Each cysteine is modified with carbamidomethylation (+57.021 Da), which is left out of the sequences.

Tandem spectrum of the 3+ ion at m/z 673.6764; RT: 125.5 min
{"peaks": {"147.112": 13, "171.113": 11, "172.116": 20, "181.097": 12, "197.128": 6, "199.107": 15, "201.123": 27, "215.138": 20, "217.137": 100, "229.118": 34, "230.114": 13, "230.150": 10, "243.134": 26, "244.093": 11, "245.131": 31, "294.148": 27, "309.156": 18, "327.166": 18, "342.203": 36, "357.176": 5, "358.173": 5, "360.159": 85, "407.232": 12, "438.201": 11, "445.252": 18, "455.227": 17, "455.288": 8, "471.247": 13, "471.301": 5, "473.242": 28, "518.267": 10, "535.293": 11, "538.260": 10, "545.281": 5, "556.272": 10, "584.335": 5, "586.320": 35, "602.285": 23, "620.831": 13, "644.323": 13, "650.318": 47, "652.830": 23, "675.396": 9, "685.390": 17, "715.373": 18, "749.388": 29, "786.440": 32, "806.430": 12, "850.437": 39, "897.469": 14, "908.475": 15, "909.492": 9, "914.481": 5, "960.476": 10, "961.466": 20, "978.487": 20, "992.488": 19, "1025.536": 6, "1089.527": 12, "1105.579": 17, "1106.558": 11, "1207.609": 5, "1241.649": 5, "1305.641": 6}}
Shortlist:
1) MLDILEPTQQTVDQLM[+15.9949]K (prob. 99%)
Modified residues: oxidation on M16; Formula: C86H147N21O30S2; Calculated mass: 2018.0064 Da; Precursor mass error: +0.5 ppm; Explained intensity: 82%; Protein: Small ribosomal subunit protein uS10 (rpsJ, Q6MJ14); Observed mass: 2018.007 Da; Stretches of unproven order: M1-L2
Ions assigned: [(217.137, "a2"), (360.159, "b3"), (650.318, "y5"), (850.437, "y7"), (342.203, "int(LDI)"), (586.320, "b5"), (229.118, "int(LD)"), (786.440, "y7-CH4SO"), (245.131, "b2"), (749.388, "y6"), (473.242, "b4"), (201.123, "int(TV)"), (294.148, "y2"), (243.134, "int(LE)"), (652.830, "y11 2+"), (978.487, "y8"), (961.466, "y8-NH3"), (215.138, "int(LE-CO)"), (309.156, "int(PTQ-H2O)"), (715.373, "b6"), (327.166, "int(PTQ)"), (685.390, "y6-CH4SO"), (455.227, "b4-H2O"), (199.107, "int(PT)"), (230.114, "int(TQ)"), (644.323, "y11-NH3 2+"), (471.247, "int(DILE)"), (620.831, "y11-CH4SO 2+"), (147.112, "y1"), (407.232, "y3"), (181.097, "int(PT-H2O)"), (1089.527, "y9-NH3"), (171.113, "int(PT-CO)"), (535.293, "y4"), (244.093, "int(DQ)"), (1106.558, "y9"), (556.272, "int(PTQQT)"), (518.267, "y4-NH3"), (230.150, "y2-CH4SO"), (960.476, "y8-H2O"), (455.288, "int(LDIL)"), (358.173, "int(TQQ)"), (1207.609, "y10"), (357.176, "int(DQL)")]

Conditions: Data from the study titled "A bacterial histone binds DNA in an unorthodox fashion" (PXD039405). The sample: organism: Bdellovibrio bacteriovorus; material: cells; extract: whole cell extract; method: Q Exactive, HCD, 120 min gradient. The protease used was trypsin. Dissociation method: HCD.